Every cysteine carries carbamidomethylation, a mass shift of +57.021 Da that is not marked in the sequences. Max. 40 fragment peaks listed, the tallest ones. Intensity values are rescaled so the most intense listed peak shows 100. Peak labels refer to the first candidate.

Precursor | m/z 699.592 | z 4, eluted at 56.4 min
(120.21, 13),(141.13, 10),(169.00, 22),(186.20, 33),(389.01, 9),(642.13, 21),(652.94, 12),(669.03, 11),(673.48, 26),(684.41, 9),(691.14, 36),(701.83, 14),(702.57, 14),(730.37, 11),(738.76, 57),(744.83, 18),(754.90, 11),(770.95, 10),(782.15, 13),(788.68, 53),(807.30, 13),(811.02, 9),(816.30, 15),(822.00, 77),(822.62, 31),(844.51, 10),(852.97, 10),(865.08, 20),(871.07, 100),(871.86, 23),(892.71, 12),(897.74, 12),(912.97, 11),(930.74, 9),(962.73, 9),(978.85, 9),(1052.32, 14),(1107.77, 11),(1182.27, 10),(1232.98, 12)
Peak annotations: y6 673.48; y9 930.74; y12(2+) 642.13; y14(2+) 770.95; y17(2+) 978.85; y17(3+) 652.94; y18(2+) 1052.32; y18(3+) 701.83; y21(3+) 822.00; y22(3+) 871.07; b2 186.20; b13(2+) 807.30; b21(3+) 822.62; b2-NH3 169.00; y19(3+) or y7 744.83; imm. F 120.21
Peptide: ANFTMQFDHYEEVPRGEADKVIAK [strong, 90%]
PTMs: none; Molecular formula: C124H187N33O39S; Residues the ladder does not order: A1-N2, T4-Q6, D8-Y10, P14-R15, G16-A18, D19-V21, I22-K24

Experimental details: Sample origin: Methylorubrum extorquens PA1. Sample conditions: strain: PA1; material: bacterial cells. The proteins had been digested by trypsin. Fragmentation was carried out by HCD, with Orbitrap Fusion as the instrument. The fragment scans are low resolution (about ±0.5 m/z).